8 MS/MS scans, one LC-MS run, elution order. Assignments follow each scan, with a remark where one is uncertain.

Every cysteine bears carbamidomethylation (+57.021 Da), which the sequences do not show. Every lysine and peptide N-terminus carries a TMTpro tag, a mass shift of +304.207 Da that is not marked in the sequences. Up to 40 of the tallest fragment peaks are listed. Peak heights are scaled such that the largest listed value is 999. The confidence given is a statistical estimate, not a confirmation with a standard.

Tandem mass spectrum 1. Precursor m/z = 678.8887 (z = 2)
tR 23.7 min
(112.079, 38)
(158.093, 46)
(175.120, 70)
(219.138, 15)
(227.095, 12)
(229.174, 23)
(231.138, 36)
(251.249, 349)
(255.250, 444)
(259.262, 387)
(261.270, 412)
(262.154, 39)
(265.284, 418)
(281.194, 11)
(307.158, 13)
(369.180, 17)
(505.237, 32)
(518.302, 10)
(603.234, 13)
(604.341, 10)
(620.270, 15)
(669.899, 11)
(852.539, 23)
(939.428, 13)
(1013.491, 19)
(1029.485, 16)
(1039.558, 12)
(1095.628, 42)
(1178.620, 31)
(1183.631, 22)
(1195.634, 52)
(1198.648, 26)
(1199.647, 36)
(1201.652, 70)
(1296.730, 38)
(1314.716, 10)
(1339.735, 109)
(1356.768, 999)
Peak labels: y1-NH3 158.093, y1 175.120, y2 262.154, y5 505.237, y6-NH3 603.234, y6 620.270, b2 852.539, b5 1095.628
Likeliest peptide: KDAGDSR
Posterior probability: 0.60

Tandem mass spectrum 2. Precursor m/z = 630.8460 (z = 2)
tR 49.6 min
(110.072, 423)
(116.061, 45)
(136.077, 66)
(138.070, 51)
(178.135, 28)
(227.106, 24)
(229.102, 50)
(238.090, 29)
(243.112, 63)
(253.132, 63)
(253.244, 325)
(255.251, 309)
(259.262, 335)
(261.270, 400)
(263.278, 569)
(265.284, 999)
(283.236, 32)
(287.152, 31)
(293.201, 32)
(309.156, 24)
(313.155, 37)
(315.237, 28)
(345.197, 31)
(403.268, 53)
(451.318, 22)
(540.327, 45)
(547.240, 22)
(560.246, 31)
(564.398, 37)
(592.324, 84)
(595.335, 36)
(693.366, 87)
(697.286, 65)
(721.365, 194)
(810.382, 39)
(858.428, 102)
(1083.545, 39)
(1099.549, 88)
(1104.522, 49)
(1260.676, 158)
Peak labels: no ion series assigned
Likeliest peptide: no reliable match

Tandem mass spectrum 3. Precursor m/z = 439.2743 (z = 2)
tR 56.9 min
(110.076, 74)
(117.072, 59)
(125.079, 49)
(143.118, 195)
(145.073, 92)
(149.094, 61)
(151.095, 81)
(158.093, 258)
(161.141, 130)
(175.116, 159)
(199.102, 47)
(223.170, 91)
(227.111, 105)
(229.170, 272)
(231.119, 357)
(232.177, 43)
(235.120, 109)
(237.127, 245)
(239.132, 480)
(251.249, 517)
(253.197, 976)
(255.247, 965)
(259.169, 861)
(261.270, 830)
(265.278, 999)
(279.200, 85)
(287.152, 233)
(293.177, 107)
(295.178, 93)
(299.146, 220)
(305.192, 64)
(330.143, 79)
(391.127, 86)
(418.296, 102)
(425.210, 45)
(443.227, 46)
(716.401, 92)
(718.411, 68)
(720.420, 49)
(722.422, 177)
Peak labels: no ion series assigned
Likeliest peptide: no reliable match

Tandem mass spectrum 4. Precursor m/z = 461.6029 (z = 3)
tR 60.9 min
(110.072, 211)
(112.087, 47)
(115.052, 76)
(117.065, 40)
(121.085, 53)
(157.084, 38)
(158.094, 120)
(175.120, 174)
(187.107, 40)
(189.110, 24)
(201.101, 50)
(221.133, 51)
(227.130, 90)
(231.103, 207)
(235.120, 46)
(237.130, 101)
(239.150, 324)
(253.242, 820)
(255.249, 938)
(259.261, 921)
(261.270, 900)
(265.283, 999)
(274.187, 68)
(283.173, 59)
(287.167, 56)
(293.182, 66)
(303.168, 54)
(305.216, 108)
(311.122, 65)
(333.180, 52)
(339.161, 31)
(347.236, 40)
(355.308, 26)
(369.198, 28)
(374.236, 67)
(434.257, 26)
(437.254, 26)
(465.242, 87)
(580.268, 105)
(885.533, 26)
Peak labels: no ion series assigned
Likeliest peptide: unassigned

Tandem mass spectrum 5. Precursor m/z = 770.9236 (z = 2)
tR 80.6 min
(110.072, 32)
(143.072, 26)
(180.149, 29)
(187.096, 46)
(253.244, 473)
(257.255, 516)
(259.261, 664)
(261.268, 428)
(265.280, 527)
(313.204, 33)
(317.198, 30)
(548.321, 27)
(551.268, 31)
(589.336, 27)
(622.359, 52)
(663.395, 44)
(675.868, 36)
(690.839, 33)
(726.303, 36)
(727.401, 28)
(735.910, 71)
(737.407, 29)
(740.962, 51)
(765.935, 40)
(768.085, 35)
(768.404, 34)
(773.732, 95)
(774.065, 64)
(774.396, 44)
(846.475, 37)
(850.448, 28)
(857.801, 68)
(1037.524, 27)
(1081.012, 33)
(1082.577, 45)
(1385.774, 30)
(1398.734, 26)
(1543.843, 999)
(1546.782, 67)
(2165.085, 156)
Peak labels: no ion series assigned
Likeliest peptide: unassigned

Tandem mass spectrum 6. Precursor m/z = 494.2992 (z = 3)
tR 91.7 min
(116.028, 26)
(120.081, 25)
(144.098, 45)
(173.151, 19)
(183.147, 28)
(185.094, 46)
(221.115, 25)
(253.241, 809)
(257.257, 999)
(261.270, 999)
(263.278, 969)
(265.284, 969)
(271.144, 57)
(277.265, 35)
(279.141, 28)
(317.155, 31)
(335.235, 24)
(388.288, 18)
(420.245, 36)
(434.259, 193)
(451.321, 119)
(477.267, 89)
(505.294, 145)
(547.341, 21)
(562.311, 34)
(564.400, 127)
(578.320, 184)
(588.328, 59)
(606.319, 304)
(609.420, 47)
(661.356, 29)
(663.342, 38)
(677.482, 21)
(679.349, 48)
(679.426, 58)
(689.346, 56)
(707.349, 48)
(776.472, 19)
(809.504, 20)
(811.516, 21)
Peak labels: b1 420.245, y1 451.321, b2 477.267, y2 564.400, a3 578.320, y3 677.482, b4-H2O 689.346, b4 707.349
Likeliest peptide: DGETPLLK
Posterior probability: 0.85
Could also be: EATVPDLK, probability 0.10
Another sequence also explains some of the peaks.
Modified residues: only the fixed ones
Formula: C54[13C]14H115N11[15N]4O20

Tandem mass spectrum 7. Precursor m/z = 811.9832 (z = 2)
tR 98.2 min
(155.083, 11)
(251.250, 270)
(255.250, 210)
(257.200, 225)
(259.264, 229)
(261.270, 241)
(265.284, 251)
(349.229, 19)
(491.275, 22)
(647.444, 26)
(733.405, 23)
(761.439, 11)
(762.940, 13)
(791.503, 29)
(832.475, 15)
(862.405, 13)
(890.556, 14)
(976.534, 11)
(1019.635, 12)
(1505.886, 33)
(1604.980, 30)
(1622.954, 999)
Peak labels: no ion series assigned
Likeliest peptide: unidentified

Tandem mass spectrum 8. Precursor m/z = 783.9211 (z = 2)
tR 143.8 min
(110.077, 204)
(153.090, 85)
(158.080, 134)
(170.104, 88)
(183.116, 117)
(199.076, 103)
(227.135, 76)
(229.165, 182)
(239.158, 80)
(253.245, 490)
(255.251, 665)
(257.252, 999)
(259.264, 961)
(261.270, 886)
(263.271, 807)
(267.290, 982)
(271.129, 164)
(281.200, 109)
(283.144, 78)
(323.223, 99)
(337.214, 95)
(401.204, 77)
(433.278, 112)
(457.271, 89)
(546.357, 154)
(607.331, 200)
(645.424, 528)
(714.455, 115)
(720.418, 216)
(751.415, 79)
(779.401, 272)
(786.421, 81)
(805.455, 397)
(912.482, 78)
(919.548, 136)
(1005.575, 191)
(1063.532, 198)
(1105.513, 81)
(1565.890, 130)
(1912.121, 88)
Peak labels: b1 433.278, b2 546.357, b3 645.424, b4 805.455, b6 1005.575
Likeliest peptide: QIVCISEDVSL
Posterior probability: 0.65

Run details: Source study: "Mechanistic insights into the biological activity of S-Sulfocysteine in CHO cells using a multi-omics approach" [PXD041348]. The sample material stems from Cricetulus griseus. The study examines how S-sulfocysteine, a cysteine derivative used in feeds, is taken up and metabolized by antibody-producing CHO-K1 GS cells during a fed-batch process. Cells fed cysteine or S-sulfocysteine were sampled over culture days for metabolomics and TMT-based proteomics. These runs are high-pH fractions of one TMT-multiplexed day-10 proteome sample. Experimental condition: run type: fraction series; strain: CHO-K1 GS; material: cells; extract: tryptic peptides, high pH reversed-phase fraction; fraction: fraction 2. Protease used: trypsin. These spectra were measured on timsTOF Pro.